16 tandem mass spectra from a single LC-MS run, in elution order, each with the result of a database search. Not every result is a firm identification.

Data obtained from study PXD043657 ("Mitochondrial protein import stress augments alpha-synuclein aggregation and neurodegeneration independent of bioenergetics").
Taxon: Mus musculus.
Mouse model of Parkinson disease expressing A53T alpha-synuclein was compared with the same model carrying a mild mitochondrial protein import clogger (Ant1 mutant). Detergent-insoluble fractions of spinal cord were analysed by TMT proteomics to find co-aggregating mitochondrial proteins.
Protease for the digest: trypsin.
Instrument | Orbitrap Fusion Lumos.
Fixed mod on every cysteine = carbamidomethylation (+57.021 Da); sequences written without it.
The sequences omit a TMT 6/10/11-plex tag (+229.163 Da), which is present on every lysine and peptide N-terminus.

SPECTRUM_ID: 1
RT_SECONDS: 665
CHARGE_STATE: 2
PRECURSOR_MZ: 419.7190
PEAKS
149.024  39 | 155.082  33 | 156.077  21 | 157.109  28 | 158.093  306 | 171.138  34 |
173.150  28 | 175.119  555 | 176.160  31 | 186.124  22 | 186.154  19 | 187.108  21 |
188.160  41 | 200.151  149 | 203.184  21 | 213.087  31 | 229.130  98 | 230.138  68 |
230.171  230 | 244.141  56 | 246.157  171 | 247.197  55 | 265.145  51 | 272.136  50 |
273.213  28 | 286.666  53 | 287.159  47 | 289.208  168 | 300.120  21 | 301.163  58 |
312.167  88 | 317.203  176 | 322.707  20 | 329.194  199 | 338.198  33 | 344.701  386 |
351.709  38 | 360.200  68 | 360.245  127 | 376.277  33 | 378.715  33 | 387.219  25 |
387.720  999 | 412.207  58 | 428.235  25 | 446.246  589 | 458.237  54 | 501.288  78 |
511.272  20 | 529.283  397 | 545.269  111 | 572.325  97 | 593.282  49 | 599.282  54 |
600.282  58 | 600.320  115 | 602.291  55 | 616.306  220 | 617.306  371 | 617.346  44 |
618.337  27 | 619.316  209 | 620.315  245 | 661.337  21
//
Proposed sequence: none found

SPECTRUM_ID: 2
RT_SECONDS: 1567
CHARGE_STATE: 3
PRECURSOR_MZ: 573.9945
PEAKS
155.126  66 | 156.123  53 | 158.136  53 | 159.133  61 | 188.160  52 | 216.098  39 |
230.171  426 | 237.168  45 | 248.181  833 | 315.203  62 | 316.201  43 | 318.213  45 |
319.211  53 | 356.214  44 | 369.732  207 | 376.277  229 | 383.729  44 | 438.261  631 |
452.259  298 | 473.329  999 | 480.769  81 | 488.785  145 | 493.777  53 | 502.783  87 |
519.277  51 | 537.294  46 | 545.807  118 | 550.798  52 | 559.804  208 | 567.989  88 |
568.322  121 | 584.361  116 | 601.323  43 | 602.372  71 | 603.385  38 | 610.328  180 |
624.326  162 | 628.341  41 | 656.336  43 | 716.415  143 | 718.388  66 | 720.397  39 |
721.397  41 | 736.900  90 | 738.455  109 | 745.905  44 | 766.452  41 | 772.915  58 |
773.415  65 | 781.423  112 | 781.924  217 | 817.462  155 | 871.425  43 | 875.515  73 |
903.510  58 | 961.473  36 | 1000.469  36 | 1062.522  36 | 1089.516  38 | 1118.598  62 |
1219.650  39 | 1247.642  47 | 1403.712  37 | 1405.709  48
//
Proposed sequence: no peptide assigned

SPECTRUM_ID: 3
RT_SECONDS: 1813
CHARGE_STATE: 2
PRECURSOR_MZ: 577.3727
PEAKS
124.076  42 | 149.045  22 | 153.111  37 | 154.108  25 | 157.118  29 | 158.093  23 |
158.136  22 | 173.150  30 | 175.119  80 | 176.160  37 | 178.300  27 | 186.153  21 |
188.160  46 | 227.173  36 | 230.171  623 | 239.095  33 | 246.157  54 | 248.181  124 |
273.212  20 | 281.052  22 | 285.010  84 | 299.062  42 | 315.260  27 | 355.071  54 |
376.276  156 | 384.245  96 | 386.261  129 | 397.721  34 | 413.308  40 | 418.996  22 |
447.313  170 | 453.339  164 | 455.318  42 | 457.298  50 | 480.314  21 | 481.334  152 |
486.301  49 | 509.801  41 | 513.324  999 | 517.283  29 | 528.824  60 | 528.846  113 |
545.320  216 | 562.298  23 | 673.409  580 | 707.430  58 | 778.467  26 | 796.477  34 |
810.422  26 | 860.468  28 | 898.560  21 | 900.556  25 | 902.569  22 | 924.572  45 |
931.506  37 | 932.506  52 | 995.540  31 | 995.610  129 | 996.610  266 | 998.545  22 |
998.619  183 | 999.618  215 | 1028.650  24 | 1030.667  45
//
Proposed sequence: unknown

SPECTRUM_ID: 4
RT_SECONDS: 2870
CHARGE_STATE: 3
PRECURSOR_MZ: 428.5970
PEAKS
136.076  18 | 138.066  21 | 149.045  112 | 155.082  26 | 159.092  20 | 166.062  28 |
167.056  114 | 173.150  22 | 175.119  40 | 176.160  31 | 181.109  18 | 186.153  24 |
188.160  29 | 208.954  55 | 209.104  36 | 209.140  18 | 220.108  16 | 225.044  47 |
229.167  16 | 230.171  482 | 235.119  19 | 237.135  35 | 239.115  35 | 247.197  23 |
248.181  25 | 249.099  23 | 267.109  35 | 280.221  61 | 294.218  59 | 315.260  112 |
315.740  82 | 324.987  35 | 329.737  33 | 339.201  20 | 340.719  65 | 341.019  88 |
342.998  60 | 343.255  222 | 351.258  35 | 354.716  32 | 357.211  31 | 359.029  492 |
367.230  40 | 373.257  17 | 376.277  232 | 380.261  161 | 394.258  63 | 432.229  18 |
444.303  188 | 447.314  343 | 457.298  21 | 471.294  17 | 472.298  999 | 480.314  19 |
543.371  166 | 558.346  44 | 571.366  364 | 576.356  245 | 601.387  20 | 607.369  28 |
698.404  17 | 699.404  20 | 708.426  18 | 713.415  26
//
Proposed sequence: LEVHEAK
Certainty: probable
Modified residues: only the fixed ones | Formula: C52[13C]8H100N12[15N]2O16
What each peak is: 209.140 (int(VH-CO)), 230.171 (tag ion), 237.135 (int(VH)), 239.115 (int(HE-CO)), 249.099 (int(HE-H2O)), 267.109 (int(HE)), 315.260 (a(1)), 343.255 (b(1)), 354.716 (b(4)²⁺), 357.211 (y(4)²⁺), 376.277 (y(1)), 444.303 (a(2)), 447.314 (y(2)), 472.298 (b(2)), 543.371 (a(3)), 558.346 (y(3)-H2O), 571.366 (b(3)), 576.356 (y(3)), 708.426 (b(4)), 713.415 (y(4))

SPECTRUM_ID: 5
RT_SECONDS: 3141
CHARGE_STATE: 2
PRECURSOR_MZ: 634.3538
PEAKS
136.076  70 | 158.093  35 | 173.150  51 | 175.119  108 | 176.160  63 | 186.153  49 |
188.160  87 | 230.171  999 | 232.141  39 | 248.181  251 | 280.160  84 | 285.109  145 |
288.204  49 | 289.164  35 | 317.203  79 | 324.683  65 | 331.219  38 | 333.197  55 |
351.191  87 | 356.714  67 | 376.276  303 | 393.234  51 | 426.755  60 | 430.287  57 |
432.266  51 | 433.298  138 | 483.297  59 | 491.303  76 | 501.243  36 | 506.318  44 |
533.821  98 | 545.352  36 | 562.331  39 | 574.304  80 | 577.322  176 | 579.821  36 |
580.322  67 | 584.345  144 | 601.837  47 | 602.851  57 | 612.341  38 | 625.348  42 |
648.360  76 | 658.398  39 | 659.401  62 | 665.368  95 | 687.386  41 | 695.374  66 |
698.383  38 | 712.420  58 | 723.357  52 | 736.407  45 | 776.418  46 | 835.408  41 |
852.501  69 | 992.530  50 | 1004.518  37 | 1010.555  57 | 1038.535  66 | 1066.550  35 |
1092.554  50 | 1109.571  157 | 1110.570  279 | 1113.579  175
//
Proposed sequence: not identified
Seems to contain ions of: LSM[Oxidation]AQASTEASSDK, 3+, precursor 634.00. Ions: 376.276 (y(1)), 430.287 (b(2)), 491.303 (y(2)), 577.322 (b(3)), 648.360 (b(4)), 665.368 (y(4)), 736.407 (y(5)), 776.418 (b(5))

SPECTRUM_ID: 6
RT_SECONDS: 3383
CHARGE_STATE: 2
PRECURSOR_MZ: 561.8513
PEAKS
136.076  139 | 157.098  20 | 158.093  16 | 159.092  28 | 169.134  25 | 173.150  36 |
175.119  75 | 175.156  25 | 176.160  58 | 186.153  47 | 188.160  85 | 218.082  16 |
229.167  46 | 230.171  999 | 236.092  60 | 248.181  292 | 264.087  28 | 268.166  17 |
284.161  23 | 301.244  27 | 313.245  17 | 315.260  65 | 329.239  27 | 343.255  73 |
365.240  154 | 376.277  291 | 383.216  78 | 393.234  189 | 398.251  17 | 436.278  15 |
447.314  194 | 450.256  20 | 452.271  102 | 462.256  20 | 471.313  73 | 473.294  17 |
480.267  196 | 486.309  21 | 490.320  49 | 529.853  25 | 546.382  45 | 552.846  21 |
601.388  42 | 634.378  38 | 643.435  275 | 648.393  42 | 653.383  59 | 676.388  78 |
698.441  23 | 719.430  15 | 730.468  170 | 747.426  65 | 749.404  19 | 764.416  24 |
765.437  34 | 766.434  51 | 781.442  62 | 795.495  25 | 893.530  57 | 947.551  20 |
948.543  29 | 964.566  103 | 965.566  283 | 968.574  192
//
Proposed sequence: unknown

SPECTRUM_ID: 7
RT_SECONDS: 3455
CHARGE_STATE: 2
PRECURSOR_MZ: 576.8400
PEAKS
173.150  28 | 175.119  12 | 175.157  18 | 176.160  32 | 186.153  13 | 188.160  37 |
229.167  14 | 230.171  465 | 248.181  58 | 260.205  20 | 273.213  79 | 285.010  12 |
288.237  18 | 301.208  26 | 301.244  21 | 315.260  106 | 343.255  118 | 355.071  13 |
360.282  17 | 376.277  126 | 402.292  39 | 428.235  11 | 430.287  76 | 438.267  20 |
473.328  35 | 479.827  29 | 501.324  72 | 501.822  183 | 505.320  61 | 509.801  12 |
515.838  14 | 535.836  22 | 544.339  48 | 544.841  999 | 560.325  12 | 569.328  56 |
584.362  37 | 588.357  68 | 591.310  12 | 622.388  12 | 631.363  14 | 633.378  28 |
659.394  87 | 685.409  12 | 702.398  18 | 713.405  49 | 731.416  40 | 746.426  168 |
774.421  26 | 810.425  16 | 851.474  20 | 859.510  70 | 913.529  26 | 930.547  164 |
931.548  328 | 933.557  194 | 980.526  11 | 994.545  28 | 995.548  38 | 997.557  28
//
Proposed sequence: IGTSSFRR
Certainty: unlikely
What each peak is: 175.119 (y(1)), 230.171 (tag ion), 315.260 (a(1)), 343.255 (b(1)), 473.328 (a(3)), 501.324 (b(3)), 588.357 (b(4)), 810.425 (y(7))

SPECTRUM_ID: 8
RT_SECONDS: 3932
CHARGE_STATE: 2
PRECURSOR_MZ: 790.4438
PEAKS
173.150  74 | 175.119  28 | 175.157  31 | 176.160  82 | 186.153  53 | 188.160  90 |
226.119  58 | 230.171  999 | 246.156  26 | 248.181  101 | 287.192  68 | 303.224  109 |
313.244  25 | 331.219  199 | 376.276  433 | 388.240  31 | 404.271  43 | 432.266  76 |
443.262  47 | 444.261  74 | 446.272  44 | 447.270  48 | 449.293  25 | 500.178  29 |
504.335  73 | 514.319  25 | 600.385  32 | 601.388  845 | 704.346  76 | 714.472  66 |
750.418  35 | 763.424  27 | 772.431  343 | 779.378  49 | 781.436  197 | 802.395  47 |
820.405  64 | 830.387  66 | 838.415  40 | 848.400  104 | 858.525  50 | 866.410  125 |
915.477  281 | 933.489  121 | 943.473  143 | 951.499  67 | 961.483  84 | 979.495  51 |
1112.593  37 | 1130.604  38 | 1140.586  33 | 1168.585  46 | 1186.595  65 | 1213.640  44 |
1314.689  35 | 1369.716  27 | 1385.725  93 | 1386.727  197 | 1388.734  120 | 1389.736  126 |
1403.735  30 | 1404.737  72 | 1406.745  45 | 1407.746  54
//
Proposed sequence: no confident match

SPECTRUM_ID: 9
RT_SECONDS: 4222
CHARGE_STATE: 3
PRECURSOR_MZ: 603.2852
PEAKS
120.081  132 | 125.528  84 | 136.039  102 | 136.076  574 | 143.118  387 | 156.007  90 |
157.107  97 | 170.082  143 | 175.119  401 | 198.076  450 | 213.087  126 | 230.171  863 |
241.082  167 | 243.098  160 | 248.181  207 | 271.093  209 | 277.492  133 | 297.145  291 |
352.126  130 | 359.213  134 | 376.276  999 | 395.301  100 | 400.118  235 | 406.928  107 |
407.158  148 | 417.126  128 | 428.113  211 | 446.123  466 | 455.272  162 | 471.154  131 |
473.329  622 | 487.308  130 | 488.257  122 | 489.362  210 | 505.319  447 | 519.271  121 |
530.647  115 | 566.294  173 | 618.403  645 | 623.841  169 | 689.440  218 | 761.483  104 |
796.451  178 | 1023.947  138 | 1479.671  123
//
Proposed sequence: no peptide assigned

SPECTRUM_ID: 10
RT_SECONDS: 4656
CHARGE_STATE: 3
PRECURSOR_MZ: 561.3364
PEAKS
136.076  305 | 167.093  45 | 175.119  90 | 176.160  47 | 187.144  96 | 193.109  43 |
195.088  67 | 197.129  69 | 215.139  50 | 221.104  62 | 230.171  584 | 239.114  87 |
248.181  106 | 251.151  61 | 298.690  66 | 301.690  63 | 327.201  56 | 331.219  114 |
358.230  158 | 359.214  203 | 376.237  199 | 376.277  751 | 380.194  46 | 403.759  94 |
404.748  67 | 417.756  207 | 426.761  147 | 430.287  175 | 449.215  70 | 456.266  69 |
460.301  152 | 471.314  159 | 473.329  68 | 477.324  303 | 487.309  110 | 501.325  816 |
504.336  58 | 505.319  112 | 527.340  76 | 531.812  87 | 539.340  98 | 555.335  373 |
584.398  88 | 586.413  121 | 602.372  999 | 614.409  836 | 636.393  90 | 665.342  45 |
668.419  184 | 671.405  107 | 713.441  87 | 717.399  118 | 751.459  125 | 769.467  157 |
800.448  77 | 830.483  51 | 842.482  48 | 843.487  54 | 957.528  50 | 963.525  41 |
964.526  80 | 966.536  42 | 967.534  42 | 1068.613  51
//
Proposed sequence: EPVITLEGHTK
Certainty: confident
Modified residues: only the fixed ones | Formula: C70[13C]8H130N16[15N]2O22 | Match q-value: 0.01 | Protein: Coronin-1A (Coro1a, O89053)
What each peak is: 230.171 (tag ion), 298.690 (y(3)-H2O²⁺), 327.201 (y(4)-H2O²⁺), 331.219 (a(1)), 359.214 (b(1)), 376.277 (y(1)), 456.266 (b(2)), 460.301 (y(2)-NH3), 477.324 (y(2)), 527.340 (a(3)), 555.335 (b(3)), 668.419 (b(4)), 671.405 (y(4)), 751.459 (b(5)-H2O), 769.467 (b(5)), 800.448 (y(5)), 1068.613 (b(8))
Likely interfering peptide: TVAIHTLDPEK, 3+, precursor 561.33. Ions: 430.287 (b(2)), 501.325 (b(3)), 505.319 (y(2)), 602.372 (y(3)), 614.409 (b(4)), 717.399 (y(4)), 830.483 (y(5))

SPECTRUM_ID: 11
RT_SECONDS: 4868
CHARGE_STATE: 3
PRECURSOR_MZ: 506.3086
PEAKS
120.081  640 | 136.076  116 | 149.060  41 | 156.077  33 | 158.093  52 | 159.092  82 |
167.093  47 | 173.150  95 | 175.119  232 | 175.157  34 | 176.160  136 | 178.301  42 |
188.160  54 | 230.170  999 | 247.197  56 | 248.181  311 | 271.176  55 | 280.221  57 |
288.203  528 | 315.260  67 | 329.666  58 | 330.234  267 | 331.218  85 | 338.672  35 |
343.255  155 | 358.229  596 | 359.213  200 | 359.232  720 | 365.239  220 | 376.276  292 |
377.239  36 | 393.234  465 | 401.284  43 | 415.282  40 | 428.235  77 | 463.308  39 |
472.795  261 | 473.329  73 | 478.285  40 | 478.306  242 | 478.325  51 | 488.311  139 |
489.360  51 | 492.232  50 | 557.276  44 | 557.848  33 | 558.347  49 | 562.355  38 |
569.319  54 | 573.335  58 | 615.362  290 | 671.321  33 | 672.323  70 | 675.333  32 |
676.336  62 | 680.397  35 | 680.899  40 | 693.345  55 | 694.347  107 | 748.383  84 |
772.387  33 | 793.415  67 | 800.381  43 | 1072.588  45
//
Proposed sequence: KLEDLGDLR
Certainty: likely
What each peak is: 158.093 (y(1)-NH3), 175.119 (y(1)), 230.170 (tag ion), 271.176 (y(2)-NH3), 288.203 (y(2)), 415.282 (b(3)²⁺), 472.795 (b(4)²⁺), 557.848 (b(6)²⁺), 573.335 (y(5)), 615.362 (b(7)²⁺), 800.381 (y(7)-NH3)

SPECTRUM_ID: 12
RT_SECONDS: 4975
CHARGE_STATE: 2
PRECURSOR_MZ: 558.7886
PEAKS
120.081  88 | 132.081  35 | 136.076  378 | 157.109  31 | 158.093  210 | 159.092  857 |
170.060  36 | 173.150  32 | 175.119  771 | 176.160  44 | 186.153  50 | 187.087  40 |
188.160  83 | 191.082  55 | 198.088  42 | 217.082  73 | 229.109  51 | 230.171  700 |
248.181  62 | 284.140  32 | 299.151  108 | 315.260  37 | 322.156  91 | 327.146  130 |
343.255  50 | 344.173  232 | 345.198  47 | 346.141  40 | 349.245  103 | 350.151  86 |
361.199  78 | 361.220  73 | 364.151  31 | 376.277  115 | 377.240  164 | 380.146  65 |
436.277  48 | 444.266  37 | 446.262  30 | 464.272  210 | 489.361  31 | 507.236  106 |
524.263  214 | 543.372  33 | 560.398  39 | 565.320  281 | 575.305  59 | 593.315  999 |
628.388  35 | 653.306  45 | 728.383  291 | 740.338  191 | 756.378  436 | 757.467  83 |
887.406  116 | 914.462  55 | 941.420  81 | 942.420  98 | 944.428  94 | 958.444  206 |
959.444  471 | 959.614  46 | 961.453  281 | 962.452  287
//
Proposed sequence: none found

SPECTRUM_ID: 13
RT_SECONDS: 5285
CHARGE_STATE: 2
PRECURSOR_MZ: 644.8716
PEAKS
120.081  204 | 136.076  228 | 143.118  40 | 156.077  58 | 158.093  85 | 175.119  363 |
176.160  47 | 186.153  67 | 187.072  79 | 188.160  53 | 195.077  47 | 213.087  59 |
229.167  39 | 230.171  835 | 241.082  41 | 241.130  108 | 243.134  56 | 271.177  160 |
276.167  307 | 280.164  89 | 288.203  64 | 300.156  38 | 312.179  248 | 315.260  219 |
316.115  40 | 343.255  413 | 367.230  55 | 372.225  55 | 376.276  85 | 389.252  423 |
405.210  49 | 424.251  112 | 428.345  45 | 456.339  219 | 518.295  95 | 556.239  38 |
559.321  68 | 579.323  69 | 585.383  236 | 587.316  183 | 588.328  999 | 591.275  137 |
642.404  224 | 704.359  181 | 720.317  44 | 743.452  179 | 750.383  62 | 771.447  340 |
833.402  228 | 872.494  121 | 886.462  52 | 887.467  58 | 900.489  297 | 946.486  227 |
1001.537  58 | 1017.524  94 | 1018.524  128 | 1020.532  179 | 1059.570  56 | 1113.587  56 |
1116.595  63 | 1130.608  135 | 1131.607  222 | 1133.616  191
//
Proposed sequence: ELLEGEITR
Certainty: possible
Alternative assignments: LELEGEITR - unlikely
What each peak is for the leading candidate: 158.093 (y(1)-NH3), 175.119 (y(1)), 230.171 (tag ion), 276.167 (y(2)), 300.156 (int(LEG)), 316.115 (int(EGE)), 372.225 (y(3)-NH3), 389.252 (y(3)), 518.295 (y(4)), 585.383 (b(3)), 704.359 (y(6)), 743.452 (a(5)), 771.447 (b(5)), 872.494 (a(6)), 900.489 (b(6))

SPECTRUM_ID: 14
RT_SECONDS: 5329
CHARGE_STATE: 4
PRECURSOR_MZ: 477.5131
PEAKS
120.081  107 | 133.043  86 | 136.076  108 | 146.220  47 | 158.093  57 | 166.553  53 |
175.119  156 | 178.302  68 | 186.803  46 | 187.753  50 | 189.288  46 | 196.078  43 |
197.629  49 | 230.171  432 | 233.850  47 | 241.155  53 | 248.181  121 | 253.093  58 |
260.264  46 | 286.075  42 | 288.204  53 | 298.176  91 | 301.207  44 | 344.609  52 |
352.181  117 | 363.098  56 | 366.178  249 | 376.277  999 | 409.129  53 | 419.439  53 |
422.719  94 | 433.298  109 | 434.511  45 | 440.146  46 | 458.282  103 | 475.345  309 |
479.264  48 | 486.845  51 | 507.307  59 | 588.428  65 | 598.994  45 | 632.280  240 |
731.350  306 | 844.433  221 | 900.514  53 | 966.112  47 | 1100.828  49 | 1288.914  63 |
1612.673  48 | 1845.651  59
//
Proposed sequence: no peptide assigned

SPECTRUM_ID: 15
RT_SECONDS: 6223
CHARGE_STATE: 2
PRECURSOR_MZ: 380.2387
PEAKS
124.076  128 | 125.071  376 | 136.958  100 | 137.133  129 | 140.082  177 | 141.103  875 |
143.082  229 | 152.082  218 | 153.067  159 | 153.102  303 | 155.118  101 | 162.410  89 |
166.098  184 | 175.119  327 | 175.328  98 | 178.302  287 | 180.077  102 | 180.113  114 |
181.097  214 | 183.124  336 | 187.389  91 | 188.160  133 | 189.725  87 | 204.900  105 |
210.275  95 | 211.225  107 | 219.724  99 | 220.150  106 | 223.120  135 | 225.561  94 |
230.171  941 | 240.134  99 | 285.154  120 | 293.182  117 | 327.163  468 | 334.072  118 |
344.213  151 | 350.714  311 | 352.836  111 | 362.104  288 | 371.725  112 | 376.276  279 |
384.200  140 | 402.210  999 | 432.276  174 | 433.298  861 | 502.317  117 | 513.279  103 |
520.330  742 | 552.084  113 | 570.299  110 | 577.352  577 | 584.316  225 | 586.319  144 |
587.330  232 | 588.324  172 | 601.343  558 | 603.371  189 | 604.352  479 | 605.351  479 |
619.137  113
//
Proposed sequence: none found

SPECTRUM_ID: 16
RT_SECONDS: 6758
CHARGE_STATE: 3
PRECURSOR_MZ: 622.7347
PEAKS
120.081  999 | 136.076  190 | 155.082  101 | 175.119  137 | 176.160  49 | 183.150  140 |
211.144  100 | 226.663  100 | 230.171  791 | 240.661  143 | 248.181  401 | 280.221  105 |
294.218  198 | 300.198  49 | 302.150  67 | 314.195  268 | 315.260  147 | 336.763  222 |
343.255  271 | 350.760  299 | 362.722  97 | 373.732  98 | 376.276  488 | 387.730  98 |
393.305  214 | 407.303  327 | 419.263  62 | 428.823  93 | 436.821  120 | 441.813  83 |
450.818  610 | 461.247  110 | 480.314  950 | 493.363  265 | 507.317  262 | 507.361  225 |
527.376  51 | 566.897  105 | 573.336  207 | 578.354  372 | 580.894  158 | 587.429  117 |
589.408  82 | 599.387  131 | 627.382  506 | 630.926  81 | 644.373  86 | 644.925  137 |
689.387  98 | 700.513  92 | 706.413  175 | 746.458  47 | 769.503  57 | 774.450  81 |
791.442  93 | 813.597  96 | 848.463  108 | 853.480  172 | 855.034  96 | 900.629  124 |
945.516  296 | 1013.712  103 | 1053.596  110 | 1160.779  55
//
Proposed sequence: no peptide assigned